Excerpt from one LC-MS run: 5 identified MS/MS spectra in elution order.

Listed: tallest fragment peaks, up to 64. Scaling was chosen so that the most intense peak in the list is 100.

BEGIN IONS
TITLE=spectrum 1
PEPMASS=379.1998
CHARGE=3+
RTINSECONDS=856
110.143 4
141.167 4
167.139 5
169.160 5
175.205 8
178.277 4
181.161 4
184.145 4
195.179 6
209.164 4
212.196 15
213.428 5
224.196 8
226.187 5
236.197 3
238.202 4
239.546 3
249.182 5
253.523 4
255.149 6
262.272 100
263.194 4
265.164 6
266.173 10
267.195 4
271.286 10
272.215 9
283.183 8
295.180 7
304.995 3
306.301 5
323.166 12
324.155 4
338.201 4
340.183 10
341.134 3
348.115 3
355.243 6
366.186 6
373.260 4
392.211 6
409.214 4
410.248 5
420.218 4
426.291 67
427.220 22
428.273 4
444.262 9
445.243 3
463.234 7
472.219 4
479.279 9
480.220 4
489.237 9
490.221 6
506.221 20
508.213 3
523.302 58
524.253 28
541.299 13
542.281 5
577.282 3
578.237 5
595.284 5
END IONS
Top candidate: NPAGPSAPATPR (confidence 0.85)
PTMs: none
Identified fragments:
255.149  a3
444.262  y4
523.302  y5-18
524.253  b6
541.299  y5
577.282  b7-18
595.284  b7

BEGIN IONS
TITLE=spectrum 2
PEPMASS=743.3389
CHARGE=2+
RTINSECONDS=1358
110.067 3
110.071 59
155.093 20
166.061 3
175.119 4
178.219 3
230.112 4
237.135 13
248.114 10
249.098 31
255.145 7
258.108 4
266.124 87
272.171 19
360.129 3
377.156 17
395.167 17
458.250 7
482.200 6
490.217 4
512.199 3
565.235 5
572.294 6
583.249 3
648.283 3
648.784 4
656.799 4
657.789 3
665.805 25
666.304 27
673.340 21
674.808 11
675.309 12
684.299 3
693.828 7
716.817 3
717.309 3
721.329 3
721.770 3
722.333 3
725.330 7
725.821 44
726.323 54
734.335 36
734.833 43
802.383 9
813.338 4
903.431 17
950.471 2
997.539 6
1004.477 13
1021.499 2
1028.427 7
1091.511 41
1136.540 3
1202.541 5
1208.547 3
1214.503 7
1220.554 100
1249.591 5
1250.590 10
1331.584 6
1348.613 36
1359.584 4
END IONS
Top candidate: HQESTTETNWPR (confidence 0.99)
PTMs: none
Identified fragments:
110.071  immonium H
175.119  y1
230.112  QE-28 internal
248.114  b2-18
249.098  b2-17
255.145  y2-17
258.108  QE internal
266.124  b2
272.171  y2
377.156  b3-18
395.167  b3
458.250  y3
482.200  b4
565.235  b5-18
572.294  y4
583.249  b5
665.805  y11-18^2+
666.304  y11-18^2+ iso1
673.340  y5
674.808  y11^2+
675.309  y11^2+ iso1
684.299  b6
734.335  precursor-18^2+
734.833  precursor-18^2+ iso1
802.383  y6
813.338  b7
903.431  y7
1004.477  y8
1028.427  b9
1091.511  y9
1202.541  y10-18
1214.503  b10
1220.554  y10
1331.584  y11-17
1348.613  y11

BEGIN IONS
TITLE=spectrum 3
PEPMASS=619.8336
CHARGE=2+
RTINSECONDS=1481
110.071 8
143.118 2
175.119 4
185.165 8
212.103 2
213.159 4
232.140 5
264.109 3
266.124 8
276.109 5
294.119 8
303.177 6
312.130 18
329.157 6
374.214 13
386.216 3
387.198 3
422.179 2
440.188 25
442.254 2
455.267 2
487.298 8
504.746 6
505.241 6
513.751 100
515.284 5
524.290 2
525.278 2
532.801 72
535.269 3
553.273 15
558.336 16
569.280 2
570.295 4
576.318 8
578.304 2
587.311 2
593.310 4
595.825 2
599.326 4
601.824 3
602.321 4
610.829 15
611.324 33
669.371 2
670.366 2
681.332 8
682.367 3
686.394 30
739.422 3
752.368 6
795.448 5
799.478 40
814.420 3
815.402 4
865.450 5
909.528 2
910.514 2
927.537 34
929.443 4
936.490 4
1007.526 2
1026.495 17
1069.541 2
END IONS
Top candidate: SSHQLQALAAGR (confidence 0.99)
PTMs: none
Identified fragments:
110.071  immonium H
175.119  y1
232.140  y2
266.124  HQ internal
294.119  b3-18
303.177  y3
312.130  b3
374.214  y4
422.179  b4-18
440.188  b4
487.298  y5
524.290  y10-17^2+
525.278  a5
532.801  y10^2+
553.273  b5
558.336  y6
576.318  y11^2+
610.829  precursor-18^2+
611.324  precursor-17^2+
669.371  y7-17
681.332  b6
686.394  y7
752.368  b7
799.478  y8
865.450  b8
910.514  y9-17
927.537  y9
936.490  b9
1007.526  b10

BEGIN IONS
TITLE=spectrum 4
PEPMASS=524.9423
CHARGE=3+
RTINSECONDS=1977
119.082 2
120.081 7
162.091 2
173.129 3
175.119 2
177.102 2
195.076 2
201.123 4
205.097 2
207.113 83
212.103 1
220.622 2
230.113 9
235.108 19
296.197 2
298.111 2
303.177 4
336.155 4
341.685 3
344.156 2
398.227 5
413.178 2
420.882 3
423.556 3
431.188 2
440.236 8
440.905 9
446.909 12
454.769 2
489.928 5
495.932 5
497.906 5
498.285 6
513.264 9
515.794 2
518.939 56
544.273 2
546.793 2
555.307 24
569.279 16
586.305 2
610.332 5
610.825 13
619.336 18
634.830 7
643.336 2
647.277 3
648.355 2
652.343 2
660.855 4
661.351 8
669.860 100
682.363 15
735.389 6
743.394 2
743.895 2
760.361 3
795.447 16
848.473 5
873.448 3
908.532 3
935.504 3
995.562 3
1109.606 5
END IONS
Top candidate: SFTQNSILIEHQR (confidence 0.99)
PTMs: none
Identified fragments:
120.081  immonium F
173.129  SI-28 internal
175.119  y1
201.123  SI internal
207.113  a2
212.103  TQ-18 internal
220.622  y3^2+
230.113  TQ internal
235.108  b2
303.177  y2
336.155  b3
341.685  y5^2+
344.156  TQN internal
398.227  y6^2+
431.188  TQNS internal
440.236  y3
446.909  y11^3+
454.769  y7^2+
495.932  y12^3+
498.285  y8^2+
518.939  precursor-18^3+
546.793  y9-17^2+
555.307  y9^2+
569.279  y4
610.332  y10-18^2+
610.825  y10-17^2+
619.336  y10^2+
647.277  b6-18
660.855  y11-18^2+
661.351  y11-17^2+
669.860  y11^2+
682.363  y5
743.394  y12^2+
743.895  y12^2+ iso1
760.361  b7-18
795.447  y6
873.448  b8-18
908.532  y7
995.562  y8
1109.606  y9

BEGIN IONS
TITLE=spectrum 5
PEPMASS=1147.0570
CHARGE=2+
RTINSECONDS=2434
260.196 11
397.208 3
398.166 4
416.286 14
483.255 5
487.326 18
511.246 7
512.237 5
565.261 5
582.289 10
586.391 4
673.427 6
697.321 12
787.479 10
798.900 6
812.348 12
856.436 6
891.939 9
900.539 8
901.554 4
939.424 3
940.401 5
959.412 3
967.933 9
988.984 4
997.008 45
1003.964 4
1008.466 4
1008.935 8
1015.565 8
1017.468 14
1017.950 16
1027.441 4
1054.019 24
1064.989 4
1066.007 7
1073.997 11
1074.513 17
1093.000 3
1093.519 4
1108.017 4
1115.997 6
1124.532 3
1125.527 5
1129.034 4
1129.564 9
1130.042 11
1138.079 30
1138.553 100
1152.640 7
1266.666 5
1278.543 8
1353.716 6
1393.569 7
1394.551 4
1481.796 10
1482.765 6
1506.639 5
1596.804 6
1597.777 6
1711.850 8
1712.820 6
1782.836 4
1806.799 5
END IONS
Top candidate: GENPLADDQSNHDINSVAGVLK (confidence 0.99)
PTMs: none
Identified fragments:
260.196  y2
397.208  PLAD internal
398.166  b4
416.286  y4
483.255  a5
487.326  y5
511.246  b5
512.237  PLADD internal
565.261  b6-17
582.289  b6
586.391  y6
673.427  y7
697.321  b7
787.479  y8
798.900  y15^2+
812.348  b8
891.939  y17^2+
900.539  y9
939.424  b18^2+
940.401  b9
959.412  b19-17^2+
967.933  b19^2+
997.008  y19^2+
1008.466  b20-18^2+
1008.935  b20-17^2+
1015.565  y10
1017.468  b20^2+
1027.441  b10
1054.019  y20^2+
1064.989  b21-18^2+
1073.997  b21^2+
1138.553  precursor-17^2+
1152.640  y11
1266.666  y12
1278.543  b12
1353.716  y13
1393.569  b13
1481.796  y14
1506.639  b14
1596.804  y15
1711.850  y16
1782.836  y17
1806.799  b17

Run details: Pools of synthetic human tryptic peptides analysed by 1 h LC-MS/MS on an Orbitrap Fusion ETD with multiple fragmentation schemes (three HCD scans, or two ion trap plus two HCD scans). Recorded for this sample: run type: standard. Fragmentation by HCD. Material: synthetic peptides.